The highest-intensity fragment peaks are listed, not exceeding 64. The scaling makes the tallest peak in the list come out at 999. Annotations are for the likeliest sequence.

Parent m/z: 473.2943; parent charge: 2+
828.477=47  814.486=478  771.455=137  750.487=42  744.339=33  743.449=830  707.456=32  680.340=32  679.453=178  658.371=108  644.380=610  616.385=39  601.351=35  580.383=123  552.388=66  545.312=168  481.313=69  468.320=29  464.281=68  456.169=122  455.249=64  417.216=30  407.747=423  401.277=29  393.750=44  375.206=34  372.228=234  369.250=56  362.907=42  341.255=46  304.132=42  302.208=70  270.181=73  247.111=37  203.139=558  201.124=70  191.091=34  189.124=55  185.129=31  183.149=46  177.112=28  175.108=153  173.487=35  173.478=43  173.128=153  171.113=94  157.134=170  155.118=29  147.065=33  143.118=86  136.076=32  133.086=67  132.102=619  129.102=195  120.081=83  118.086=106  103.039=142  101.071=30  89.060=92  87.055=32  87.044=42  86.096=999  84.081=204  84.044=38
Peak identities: imm. K-NH3 = 84.081; imm. L/I = 86.096; y_1 = 132.102; GL-CO internal = 143.118; GL internal = 171.113; y_2-H2O = 185.129; y_2 = 203.139; M[+15.9949]V internal = 247.111; VGL internal = 270.181; y_3 = 302.208; M[+15.9949]VG internal = 304.132; VGLV internal = 369.250; b_7++ = 372.228; b_3 = 375.206; y_4 = 401.277; b_8++ = 407.747; M[+15.9949]VGL internal = 417.216; b_5-CH4SO = 481.313; b_5 = 545.312; b_6-CH4SO = 580.383; a_6 = 616.385; b_6 = 644.380; b_7-CH4SO = 679.453; b_7 = 743.449; b_8-CH4SO = 750.487; b_8 = 814.486
Interpretation: KM[+15.9949]VGLVVAI
P(correct): 0.99
Modified residues: oxidation on M2
Precursor mass error: +1.2 ppm
Matched intensity: 70%
Cleavages seen: 5 of 8

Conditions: Sample source (organism): Homo sapiens. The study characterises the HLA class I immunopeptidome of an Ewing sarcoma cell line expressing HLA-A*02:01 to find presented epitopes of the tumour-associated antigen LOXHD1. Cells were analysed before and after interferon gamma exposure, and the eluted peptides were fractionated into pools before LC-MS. Sample conditions: run type: fraction series; strain: SK-N-MC expressing HLA-A*02:01; material: cells; health: Ewing sarcoma; treatment: interferon gamma; dose: 100 IU/mL; time: 24 h; extract: HLA class I peptides (bb7.2 immunoprecipitation); fraction: 8. There was no protease digestion in this experiment. Spectra from Orbitrap Fusion, fragmentation method HCD.